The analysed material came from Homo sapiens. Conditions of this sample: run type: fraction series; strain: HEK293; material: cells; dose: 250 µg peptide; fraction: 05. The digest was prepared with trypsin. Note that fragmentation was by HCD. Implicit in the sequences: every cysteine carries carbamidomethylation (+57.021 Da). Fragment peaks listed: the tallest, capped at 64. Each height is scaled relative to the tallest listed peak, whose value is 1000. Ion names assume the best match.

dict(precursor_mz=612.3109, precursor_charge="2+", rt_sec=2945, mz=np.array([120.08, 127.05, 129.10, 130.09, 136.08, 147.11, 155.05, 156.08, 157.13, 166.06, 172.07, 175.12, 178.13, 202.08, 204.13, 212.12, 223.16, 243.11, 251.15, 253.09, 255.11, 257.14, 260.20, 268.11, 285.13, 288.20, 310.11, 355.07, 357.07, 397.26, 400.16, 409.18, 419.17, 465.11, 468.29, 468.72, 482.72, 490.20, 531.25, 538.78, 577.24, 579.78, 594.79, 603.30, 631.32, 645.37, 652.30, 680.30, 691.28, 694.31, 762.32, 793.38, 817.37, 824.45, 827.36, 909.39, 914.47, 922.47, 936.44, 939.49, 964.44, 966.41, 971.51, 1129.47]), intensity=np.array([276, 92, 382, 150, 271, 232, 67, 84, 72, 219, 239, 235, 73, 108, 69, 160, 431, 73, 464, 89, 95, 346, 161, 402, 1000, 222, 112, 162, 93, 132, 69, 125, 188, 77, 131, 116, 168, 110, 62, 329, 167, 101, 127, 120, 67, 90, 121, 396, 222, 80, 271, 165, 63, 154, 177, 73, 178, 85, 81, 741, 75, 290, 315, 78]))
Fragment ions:
imm F	120.08
y1-H2O	129.10
y1-NH3	130.09
y1	147.11
a2	257.14
y2	260.20
b2	285.13
y3	397.26
b3	400.16
y4	468.29
b8++	482.72
y9++	538.78
parent-H2O++	603.30
y7	824.45
b7	827.36
y8-NH3	922.47
y8	939.49
Potential peptides:
1) FHN[Deamidated]ELNAHIK (prob. 98%)
Mods: deamidation on N3 | Molecular formula: C55H82N16O16 | Precursor mass error: -1.8 ppm | Intensity explained: 38% | Bonds covered: 7 of 9 | From protein: Nucleoprotein TPR (TPR, P12270) | Position in protein: 275-284 | Organism: Homo sapiens | Measured neutral mass: 1222.607 Da